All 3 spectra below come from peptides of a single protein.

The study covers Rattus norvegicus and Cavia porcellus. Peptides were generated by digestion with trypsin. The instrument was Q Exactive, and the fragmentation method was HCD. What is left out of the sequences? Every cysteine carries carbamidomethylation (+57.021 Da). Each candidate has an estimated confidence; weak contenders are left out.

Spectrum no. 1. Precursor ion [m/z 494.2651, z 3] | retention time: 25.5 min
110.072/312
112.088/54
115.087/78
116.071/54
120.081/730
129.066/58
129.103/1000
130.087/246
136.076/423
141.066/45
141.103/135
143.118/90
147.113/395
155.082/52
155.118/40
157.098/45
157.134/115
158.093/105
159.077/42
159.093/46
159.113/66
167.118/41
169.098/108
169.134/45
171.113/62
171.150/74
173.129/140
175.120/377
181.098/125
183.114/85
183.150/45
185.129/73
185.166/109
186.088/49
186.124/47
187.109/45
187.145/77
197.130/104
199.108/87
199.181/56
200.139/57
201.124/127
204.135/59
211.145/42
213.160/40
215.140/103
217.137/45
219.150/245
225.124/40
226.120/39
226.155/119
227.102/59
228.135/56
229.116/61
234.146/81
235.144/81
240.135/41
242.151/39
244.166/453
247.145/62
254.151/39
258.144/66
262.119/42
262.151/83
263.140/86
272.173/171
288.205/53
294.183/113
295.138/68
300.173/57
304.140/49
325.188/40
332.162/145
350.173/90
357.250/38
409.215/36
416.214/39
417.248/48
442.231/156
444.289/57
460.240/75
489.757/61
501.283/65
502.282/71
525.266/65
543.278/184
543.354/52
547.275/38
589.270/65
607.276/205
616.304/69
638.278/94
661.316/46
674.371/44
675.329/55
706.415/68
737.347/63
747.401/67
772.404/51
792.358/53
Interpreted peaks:
ion	m/z
y1-H2O	129.103
y1-NH3	130.087
immonium Y	136.076
y1	147.113
y2-H2O	226.155
y2	244.166
b5-H2O²⁺	295.138
b5²⁺	304.140
int(PAY)	332.162
int(YVS)	350.173
y3	357.250
b4-H2O	442.231
b4	460.240
b5-CH4SO	543.278
y5	543.354
b5-H2O	589.270
b5	607.276
y6	706.415
Hits:
- KTETM[Oxidation]PAYVSLPK | 98%

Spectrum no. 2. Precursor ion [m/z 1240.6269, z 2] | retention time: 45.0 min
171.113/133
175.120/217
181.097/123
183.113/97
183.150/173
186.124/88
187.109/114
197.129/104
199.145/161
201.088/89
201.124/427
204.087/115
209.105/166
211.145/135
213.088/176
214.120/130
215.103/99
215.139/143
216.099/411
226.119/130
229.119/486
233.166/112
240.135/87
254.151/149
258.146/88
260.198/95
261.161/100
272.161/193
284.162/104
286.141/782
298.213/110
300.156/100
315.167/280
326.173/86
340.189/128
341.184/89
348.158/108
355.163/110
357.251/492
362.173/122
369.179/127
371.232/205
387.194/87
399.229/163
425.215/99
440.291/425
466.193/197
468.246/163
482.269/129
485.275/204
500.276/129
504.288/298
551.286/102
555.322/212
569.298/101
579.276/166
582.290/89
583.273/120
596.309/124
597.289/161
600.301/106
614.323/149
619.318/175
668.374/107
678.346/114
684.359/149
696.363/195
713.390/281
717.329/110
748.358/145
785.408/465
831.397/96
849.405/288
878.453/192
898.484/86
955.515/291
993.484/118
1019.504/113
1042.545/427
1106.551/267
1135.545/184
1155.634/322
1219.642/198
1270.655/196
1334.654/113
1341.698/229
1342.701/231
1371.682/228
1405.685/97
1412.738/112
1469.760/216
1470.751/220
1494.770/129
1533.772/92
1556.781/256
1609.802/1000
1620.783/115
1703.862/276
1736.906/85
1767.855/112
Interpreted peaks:
ion	m/z
a2	201.124
int(SGA)	216.099
b2	229.119
int(GIT-H2O)	254.151
a3	258.146
y2	260.198
int(GIT)	272.161
b3	286.141
int(ADL)	300.156
int(TNV)	315.167
y3	357.251
a4	371.232
b4	399.229
y4-CH4SO	440.291
b5-H2O	482.269
b5	500.276
y4	504.288
b6-H2O	596.309
b6-NH3	597.289
b6	614.323
y5	619.318
y6-CH4SO	684.359
b7-NH3	696.363
b7	713.390
y6	748.358
y7-CH4SO	785.408
y7-H2O	831.397
y7	849.405
y9-CH4SO	955.515
y9	1019.504
y10-CH4SO	1042.545
y10	1106.551
y11-CH4SO	1155.634
y11	1219.642
y12-CH4SO	1270.655
y12	1334.654
y13-CH4SO	1341.698
y13-CH4SO M+1	1342.701
y13	1405.685
y14-CH4SO	1412.738
y15-CH4SO	1469.760
y15-CH4SO M+1	1470.751
y15	1533.772
y16-CH4SO	1556.781
y16	1620.783
y17-CH4SO	1703.862
y17	1767.855
Hits:
- DLGITNVFSGAADLSGITEDM[Oxidation]PLK | 99%

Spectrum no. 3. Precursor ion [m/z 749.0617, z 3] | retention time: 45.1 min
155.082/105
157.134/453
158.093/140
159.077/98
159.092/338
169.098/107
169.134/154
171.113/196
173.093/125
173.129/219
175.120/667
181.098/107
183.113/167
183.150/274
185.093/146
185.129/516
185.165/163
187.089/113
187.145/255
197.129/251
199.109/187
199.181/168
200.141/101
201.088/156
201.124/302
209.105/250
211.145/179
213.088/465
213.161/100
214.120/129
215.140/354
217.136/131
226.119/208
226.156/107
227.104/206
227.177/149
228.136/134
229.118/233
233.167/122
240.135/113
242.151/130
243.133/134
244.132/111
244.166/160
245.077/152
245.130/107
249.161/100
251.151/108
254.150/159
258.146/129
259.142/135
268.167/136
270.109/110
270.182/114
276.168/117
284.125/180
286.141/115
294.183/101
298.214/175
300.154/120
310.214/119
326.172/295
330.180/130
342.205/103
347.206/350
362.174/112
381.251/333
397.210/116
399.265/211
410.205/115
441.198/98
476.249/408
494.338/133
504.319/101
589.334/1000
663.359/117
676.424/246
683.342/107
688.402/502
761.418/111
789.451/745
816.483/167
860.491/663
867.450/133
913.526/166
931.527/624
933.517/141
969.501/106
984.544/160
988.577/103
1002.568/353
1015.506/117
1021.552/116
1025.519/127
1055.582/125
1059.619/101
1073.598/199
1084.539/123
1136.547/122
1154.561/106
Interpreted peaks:
ion	m/z
int(AT-H2O)	155.082
a2	157.134
y1-NH3	158.093
int(GT)	159.077
int(AT)	173.093
int(TV-CO)	173.129
y1	175.120
int(TV-H2O)	183.113
b2	185.129
int(VL-CO)	185.165
int(LT-CO)	187.145
int(LT-H2O)	197.129
int(LL-CO)	199.181
int(EA)	201.088
int(TV)	201.124
int(VL)	213.161
int(AAA)	214.120
int(LT)	215.140
int(AAT-H2O)	226.119
int(LL)	227.177
int(ID)	229.118
int(LE)	243.133
int(AAT)	244.132
int(DE)	245.077
y2-NH3	259.142
y2	276.168
b3	298.214
y3-NH3	330.180
int(VLE)	342.205
y3	347.206
b4-H2O	381.251
b4	399.265
y4	476.249
b5-H2O	494.338
y5	589.334
y6	688.402
y7	789.451
y8	860.491
b8-H2O	867.450
y9	931.527
y10-H2O	984.544
y10	1002.568
b10-H2O	1025.519
y11-H2O	1055.582
y11	1073.598
b11-H2O	1154.561
Hits:
- ALLTIDEEGTEAAAATVLEATR | 99%

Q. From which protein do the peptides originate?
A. Serine proteinase inhibitor A3K (SERPINA3K, P22323, Cavia porcellus).

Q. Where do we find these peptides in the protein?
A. KTETMPAYVSLPK (294-306), DLGITNVFSGAADLSGITEDMPLK (321-344), ALLTIDEEGTEAAAATVLEATR (352-373).

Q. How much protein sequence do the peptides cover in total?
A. The peptides include 59 of the 410 residues of the protein (14%).